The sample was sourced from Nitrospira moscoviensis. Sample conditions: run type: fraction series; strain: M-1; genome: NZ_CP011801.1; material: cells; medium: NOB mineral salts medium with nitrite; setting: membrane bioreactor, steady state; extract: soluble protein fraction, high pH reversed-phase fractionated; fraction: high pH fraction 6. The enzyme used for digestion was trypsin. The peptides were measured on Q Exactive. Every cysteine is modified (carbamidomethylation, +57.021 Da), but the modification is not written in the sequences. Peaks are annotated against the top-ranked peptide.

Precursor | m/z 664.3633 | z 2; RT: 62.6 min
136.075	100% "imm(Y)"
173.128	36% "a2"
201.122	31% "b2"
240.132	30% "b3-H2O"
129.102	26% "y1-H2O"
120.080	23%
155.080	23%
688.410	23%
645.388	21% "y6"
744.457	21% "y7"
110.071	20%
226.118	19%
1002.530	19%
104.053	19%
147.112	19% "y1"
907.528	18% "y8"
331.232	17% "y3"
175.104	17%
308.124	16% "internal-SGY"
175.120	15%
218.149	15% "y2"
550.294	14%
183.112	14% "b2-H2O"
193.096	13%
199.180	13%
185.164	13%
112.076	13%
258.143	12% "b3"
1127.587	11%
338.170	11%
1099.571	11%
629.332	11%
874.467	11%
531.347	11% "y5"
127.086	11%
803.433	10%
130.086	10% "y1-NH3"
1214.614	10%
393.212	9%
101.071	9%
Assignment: ISGYYVNSILAK 99%
Mods: none
Molecular formula: C62H98N14O18
Error: -4.7 ppm
Cleavages seen: 9 of 11
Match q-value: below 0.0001
Organism: Nitrospira moscoviensis
Order not shown by the fragments: I1-S2, S8-I9